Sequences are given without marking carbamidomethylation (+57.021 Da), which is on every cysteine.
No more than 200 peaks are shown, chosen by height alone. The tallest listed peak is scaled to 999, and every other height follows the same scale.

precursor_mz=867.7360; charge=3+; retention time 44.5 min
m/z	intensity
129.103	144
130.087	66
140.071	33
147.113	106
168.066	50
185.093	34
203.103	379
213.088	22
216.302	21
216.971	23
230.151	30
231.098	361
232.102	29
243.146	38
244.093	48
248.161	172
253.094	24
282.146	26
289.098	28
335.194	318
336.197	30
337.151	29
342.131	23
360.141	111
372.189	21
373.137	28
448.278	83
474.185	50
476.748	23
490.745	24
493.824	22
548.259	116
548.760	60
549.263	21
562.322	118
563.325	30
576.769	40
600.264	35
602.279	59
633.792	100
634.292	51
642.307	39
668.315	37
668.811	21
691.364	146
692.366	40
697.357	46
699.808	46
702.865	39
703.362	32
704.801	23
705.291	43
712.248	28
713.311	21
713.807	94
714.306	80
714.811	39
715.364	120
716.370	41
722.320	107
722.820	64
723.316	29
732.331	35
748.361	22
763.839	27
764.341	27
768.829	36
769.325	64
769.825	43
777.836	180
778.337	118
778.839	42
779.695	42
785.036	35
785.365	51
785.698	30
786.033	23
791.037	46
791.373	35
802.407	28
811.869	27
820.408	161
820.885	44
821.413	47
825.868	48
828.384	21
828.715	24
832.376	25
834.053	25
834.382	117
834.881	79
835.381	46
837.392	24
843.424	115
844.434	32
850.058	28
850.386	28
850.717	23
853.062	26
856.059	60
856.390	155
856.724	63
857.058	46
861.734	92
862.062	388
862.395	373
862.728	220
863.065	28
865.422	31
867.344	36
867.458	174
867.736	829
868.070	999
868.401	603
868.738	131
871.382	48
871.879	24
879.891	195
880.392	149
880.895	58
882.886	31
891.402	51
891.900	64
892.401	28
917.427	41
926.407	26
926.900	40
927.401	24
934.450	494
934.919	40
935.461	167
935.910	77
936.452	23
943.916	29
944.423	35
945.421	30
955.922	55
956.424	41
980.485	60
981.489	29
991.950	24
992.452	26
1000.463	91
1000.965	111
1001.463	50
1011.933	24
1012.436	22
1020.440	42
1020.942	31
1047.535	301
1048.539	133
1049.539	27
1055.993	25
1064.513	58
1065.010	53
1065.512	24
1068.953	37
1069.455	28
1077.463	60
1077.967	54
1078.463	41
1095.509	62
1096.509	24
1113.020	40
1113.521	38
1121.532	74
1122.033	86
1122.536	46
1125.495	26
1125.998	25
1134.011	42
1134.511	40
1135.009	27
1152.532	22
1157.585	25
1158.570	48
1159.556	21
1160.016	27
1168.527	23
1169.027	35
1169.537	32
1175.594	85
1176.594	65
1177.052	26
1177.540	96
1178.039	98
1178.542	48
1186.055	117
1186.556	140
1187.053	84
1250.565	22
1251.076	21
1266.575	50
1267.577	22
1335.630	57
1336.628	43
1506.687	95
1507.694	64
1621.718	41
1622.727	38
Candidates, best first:
- TEENKIQHN(deam)GNCQLNEENLSTK, probability 99%
Modifications: deamidation on N9
Chemical formula: C104H169N33O43S
Calculated mass: 2600.1773 Da
Backbone bonds with an ion: 21 of 21
Source protein: Splicing regulatory glutamine/lysine-rich protein 1 (SREK1, Q8WXA9)
Residues: 483-504
Taxon: Homo sapiens
Neutral mass: 2600.186 Da
Order not fixed by the main ion series: none
Fragment assignments:
mz,ion
129.103,y1-H2O
130.087,y1-NH3
147.113,y1
203.103,a2
213.088,b2-H2O
230.151,y2-H2O
231.098,b2
232.102,b2 iso1
243.146,internal NK
244.093,internal EN
248.161,y2
253.094,internal HN(deam)
289.098,internal CQ
335.194,y3
336.197,y3 iso1
342.131,b3-H2O
360.141,b3
372.189,internal ENK
373.137,internal EEN
448.278,y4
474.185,b4
490.745,b8^2
548.259,b9^2
548.760,b9^2 iso1
549.263,b9^2 iso2
562.322,y5
563.325,y5 iso1
576.769,b10^2
602.279,b5
633.792,b11^2
634.292,b11^2 iso1
668.315,y11^2
668.811,y11^2 iso1
691.364,y6
692.366,y6 iso1
697.357,b6-H2O
704.801,b12-H2O^2
705.291,b12-NH3^2
713.807,b12^2
714.306,b12^2 iso1
714.811,b12^2 iso2
715.364,b6
716.370,b6 iso1
768.829,b13-H2O^2
769.325,b13-NH3^2
769.825,b13-NH3^2 iso1
777.836,b13^2
778.337,b13^2 iso1
778.839,b13^2 iso2
791.037,y20^3
791.373,y20^3 iso1
820.408,y7
821.413,y7 iso1
825.868,b14-NH3^2
834.053,y21^3
834.382,b14^2
834.881,b14^2 iso1
835.381,b14^2 iso2
843.424,b7
844.434,b7 iso1
861.734,p-H2O^3
862.062,p-NH3^3
862.395,p-NH3^3 iso1
862.728,p-NH3^3 iso2
863.065,p-NH3^3 iso3
867.736,p^3
868.070,p^3 iso1
868.401,p^3 iso2
868.738,p^3 iso3
871.382,y15-NH3^2
871.879,y15-NH3^2 iso1
879.891,y15^2
880.392,y15^2 iso1
880.895,y15^2 iso2
882.886,b15-NH3^2
891.402,b15^2
891.900,b15^2 iso1
892.401,b15^2 iso2
917.427,y8-NH3
934.450,y8
934.919,y16-H2O^2
935.461,y8 iso1
943.916,y16^2
944.423,y16^2 iso1
955.922,b16^2
956.424,b16^2 iso1
980.485,b8
981.489,b8 iso1
991.950,y17-NH3^2
992.452,y17-NH3^2 iso1
1000.463,y17^2
1000.965,y17^2 iso1
1001.463,y17^2 iso2
1011.933,b17-NH3^2
1012.436,b17-NH3^2 iso1
1020.440,b17^2
1020.942,b17^2 iso1
1047.535,y9
1048.539,y9 iso1
1049.539,y9 iso2
1055.993,y18-NH3^2
1064.513,y18^2
1065.010,y18^2 iso1
1065.512,y18^2 iso2
1068.953,b18-NH3^2
1069.455,b18-NH3^2 iso1
1077.463,b18^2
1077.967,b18^2 iso1
1078.463,b18^2 iso2
1095.509,b9
1096.509,b9 iso1
1113.020,y19-NH3^2
1113.521,y19-NH3^2 iso1
1121.532,y19^2
1122.033,y19^2 iso1
1122.536,y19^2 iso2
1125.495,b19-NH3^2
1125.998,b19-NH3^2 iso1
1134.011,b19^2
1134.511,b19^2 iso1
1135.009,b19^2 iso2
1152.532,b10
1157.585,y10-H2O
1158.570,y10-NH3
1168.527,b20-H2O^2
1169.027,b20-H2O^2 iso1
1169.537,b20-H2O^2 iso2
1175.594,y10
1176.594,y10 iso1
1177.052,y20-H2O^2
1186.055,y20^2
1186.556,y20^2 iso1
1187.053,y20^2 iso2
1250.565,y21^2
1251.076,y21^2 iso1
1266.575,b11
1267.577,b11 iso1
1335.630,y11
1336.628,y11 iso1
1506.687,y13
1507.694,y13 iso1
1621.718,y14
1622.727,y14 iso1

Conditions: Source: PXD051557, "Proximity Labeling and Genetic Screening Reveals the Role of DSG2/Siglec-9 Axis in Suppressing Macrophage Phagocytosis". The sample was sourced from Homo sapiens. Experimental condition: strain: A375 melanoma cell line; material: cells; extract: streptavidin enrichment of biotinylated proteins. Protease for the digest: trypsin. Fragmentation was carried out by HCD, with Q Exactive as the instrument.